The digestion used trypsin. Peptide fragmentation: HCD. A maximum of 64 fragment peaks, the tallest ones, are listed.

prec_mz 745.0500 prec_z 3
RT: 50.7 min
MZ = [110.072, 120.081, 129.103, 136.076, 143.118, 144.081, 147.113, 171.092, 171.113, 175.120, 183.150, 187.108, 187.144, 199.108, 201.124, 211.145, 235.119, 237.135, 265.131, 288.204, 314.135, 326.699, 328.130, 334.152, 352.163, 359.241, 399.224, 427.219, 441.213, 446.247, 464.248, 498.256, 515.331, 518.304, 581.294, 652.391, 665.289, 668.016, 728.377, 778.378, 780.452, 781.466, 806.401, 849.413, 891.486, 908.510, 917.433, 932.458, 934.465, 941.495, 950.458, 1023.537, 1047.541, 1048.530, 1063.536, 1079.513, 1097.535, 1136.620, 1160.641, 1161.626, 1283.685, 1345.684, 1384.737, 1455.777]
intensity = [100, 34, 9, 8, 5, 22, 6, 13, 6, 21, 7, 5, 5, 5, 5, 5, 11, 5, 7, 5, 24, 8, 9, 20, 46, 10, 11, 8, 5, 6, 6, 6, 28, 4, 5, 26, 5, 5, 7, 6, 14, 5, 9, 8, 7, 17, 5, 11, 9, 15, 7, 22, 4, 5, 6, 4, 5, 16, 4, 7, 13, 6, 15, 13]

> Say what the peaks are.
  175.120 y1
  288.204 y2
  359.241 y3
  515.331 y5
  652.391 y6
  326.699 y6++
  780.452 y7
  908.510 y8
  1023.537 y9
  1136.620 y10
  1283.685 y11
  1384.737 y12
  1455.777 y13
  941.495 y17++
  352.163 b3
  665.289 b6
  778.378 b7
  849.413 b8
  950.458 b9
  1097.535 b10
  891.486 y8-NH3
  446.247 y8-NH3++
  334.152 b3-H2O
  932.458 b9-H2O
  1079.513 b10-H2O
  187.108 a2
  143.118 int. VA-CO
  171.113 int. VA
  199.108 int. PT
  235.119 int. HP
  237.135 int. VH
  314.135 int. PTD
  427.219 int. PTDI
  498.256 int. PTDIA
  110.072 Imm-H
  120.081 Imm-F

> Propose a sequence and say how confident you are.
DVHPTDIATFLDQQHGVAIR (confident, 99%)

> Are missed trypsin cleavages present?
Missed cleavages: none.